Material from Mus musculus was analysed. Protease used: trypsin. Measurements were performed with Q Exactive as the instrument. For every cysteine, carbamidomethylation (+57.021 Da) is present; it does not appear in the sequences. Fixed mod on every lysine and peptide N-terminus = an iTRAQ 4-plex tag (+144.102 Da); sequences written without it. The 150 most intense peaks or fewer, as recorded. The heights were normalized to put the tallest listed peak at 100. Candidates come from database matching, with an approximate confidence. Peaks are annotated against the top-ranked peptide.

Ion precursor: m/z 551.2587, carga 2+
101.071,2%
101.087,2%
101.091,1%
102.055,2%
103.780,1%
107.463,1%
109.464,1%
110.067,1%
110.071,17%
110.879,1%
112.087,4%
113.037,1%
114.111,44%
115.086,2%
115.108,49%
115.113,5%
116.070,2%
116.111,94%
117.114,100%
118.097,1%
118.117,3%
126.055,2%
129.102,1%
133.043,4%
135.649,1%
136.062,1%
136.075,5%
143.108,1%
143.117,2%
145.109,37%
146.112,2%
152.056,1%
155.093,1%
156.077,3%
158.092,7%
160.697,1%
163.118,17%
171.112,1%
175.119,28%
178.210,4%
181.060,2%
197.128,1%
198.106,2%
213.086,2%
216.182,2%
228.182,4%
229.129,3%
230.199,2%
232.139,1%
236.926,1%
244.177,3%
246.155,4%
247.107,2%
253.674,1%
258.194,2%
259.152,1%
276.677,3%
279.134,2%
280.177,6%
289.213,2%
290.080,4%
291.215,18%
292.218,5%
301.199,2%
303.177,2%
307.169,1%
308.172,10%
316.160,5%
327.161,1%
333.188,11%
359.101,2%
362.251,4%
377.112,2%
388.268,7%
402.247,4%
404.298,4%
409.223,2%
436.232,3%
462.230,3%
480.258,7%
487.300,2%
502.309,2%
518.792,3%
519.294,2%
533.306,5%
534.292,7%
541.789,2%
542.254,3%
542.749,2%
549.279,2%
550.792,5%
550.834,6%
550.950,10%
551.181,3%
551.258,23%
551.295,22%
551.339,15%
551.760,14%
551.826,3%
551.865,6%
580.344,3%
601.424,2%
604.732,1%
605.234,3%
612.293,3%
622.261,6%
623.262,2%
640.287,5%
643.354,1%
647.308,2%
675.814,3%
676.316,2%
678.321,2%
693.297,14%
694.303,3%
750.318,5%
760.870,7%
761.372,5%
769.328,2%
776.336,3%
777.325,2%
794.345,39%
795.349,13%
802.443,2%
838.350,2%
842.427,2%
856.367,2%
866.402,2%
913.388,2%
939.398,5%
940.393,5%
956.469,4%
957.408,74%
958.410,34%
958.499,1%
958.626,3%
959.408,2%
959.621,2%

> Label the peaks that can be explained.
m/z 175.12: y1 +R
m/z 246.16: y2 +A
m/z 333.19: y3 +S
m/z 462.23: y4 +E
m/z 622.26: y5 +C
m/z 693.30: y6 +A
m/z 794.35: y7 +T
m/z 308.17: b1 +Y
m/z 409.22: b2 +T
m/z 480.26: b3 +A
m/z 640.29: b4 +C
m/z 769.33: b5 +E
m/z 856.37: b6 +S
m/z 158.09: y1-NH3
m/z 229.13: y2-NH3
m/z 316.16: y3-NH3
m/z 605.23: y5-NH3
m/z 776.34: y7-H2O
m/z 777.33: y7-NH3
m/z 838.35: b6-H2O
m/z 280.18: a1
m/z 612.29: a4
m/z 542.25: precursor-H2O++
m/z 542.75: precursor-NH3++
m/z 551.26: precursor++
m/z 359.10: CES-H2O internal
m/z 377.11: CES internal
m/z 102.06: imm. E
m/z 112.09: imm. R-NH3
m/z 133.04: imm. C(cam)
m/z 136.08: imm. Y
m/z 145.11: whole tag
m/z 114.11: reporter ion
m/z 115.11: reporter ion
m/z 115.11: reporter ion
m/z 116.11: reporter ion
m/z 117.11: reporter ion
m/z 118.12: reporter ion isotope
m/z 146.11: whole tag isotope
m/z 551.76: precursor++ isotope
m/z 623.26: y5 isotope
m/z 694.30: y6 isotope
m/z 795.35: y7 isotope

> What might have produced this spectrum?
{"YTACESAR": "firm, 99%"}

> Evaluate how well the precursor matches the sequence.
Against the calculated m/z of 551.2594, the error is -1.3 ppm.